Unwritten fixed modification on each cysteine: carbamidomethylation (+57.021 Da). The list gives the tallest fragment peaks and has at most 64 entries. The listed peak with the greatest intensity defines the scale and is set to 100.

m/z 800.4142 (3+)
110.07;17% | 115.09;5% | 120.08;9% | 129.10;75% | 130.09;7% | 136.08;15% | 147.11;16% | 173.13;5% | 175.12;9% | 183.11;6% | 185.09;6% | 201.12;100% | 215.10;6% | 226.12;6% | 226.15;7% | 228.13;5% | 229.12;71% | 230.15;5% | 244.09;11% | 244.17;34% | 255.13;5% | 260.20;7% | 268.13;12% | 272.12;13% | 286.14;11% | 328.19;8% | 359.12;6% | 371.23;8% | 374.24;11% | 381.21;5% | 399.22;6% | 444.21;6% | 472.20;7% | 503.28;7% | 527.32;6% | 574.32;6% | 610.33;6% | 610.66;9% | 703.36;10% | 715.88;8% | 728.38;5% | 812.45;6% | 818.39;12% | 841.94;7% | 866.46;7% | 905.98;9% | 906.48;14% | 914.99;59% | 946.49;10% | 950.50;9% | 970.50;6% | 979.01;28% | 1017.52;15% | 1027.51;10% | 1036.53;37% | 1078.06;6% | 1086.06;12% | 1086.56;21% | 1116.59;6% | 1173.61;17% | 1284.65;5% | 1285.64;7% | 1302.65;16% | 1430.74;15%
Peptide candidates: {"DLVDGAPSTIKEGVAKDEAENLK": "99%"}
Formula: C102H171N27O39
Calculated mass: 2398.2227 Da
Mass error: -0.8 ppm
Share of listed intensity explained: 81%
Protein: Large ribosomal subunit protein bL12 (rplL, A0A0S3UJD0)
Measured neutral mass: 2398.221 Da
Order not fixed by the main ion series: D1-L2, S8-I10
Assigned peaks:
110.07;17% <none> | 115.09;5% <none> | 120.08;9% <none> | 129.10;75% <y1-18> | 130.09;7% <y1-17> | 136.08;15% <none> | 147.11;16% <y1> | 173.13;5% <none> | 175.12;9% <none> | 183.11;6% <none> | 185.09;6% <internal PS> | 201.12;100% <a2> | 215.10;6% <internal VD> | 226.12;6% <internal GAP> | 226.15;7% <none> | 228.13;5% <internal NL> | 229.12;71% <b2> | 230.15;5% <none> | 244.09;11% <internal EN> | 244.17;34% <none> | 255.13;5% <none> | 260.20;7% <y2> | 268.13;12% <internal PST-18> | 272.12;13% <internal VDG> | 286.14;11% <internal PST> | 328.19;8% <b3> | 359.12;6% <none> | 371.23;8% <internal IKE> | 374.24;11% <y3> | 381.21;5% <none> | 399.22;6% <internal PSTI> | 444.21;6% <internal AKDE> | 472.20;7% <none> | 503.28;7% <y4> | 527.32;6% <internal PSTIK> | 574.32;6% <y5> | 610.33;6% <none> | 610.66;9% <none> | 703.36;10% <y6> | 715.88;8% <y13^2> | 728.38;5% <none> | 812.45;6% <none> | 818.39;12% <y7> | 841.94;7% <none> | 866.46;7% <y16^2> | 905.98;9% <y17-18^2> | 906.48;14% <y17-17^2> | 914.99;59% <y17^2> | 946.49;10% <y8> | 950.50;9% <y18^2> | 970.50;6% <y19-17^2> | 979.01;28% <y19^2> | 1017.52;15% <y9> | 1027.51;10% <y20-18^2> | 1036.53;37% <y20^2> | 1078.06;6% <none> | 1086.06;12% <y21^2> | 1086.56;21% <y21^2 M+1> | 1116.59;6% <y10> | 1173.61;17% <y11> | 1284.65;5% <y12-18> | 1285.64;7% <y12-17> | 1302.65;16% <y12> | 1430.74;15% <y13>

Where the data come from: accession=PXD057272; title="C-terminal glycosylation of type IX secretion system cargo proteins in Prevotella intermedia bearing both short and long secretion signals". Organism of origin: Prevotella intermedia ATCC 25611 = DSM 20706. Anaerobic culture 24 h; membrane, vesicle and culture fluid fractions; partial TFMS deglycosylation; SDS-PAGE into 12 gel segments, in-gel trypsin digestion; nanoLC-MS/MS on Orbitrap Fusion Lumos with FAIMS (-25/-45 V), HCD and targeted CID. Experimental condition: strain: ATCC 25611; medium: brain-heart infusion and tryptic soy broth with hemin, vitamin K and cysteine; time: 24 h growth. Digestion protease: trypsin. MS/MS acquired on Orbitrap Fusion Lumos.